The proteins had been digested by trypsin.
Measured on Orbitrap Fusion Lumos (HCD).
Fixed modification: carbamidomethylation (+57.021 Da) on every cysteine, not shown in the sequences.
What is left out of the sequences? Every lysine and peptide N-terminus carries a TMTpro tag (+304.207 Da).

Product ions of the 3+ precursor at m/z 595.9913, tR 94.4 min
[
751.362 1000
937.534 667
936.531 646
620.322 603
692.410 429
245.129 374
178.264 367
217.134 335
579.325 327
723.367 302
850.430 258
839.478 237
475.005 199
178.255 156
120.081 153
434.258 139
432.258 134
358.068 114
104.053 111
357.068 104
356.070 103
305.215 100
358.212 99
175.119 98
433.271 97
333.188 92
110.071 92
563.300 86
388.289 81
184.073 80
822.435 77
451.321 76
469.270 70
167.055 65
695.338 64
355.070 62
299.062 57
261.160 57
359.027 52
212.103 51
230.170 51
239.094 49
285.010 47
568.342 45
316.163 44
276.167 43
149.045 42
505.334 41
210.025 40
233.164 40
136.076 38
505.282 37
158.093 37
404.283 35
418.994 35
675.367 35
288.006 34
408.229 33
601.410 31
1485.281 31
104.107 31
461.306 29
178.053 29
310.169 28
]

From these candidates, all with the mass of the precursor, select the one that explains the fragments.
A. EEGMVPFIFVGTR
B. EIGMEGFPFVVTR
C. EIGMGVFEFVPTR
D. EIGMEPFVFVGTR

The answer is A. Per candidate, the matched b and y ions number 13 for A, 4 for B, 4 for C and 7 for D.

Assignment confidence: 99%
Annotated peaks:
  175.119 y1
  276.167 y2
  333.188 y3
  432.258 y4
  579.325 y5
  692.410 y6
  839.478 y7
  936.531 y8
  434.258 b1
  563.300 b2
  620.322 b3
  751.362 b4
  850.430 b5
  158.093 y1-NH3
  316.163 y3-NH3
  723.367 a4
  822.435 a5
  217.134 internal PF-CO
  233.164 internal FI-CO
  245.129 internal PF
  261.160 internal FI
  358.212 internal PFI
  408.229 internal FIF
  505.282 internal PFIF
  104.053 Imm-M
  120.081 Imm-F
  305.215 intact tag
  937.534 y8 13C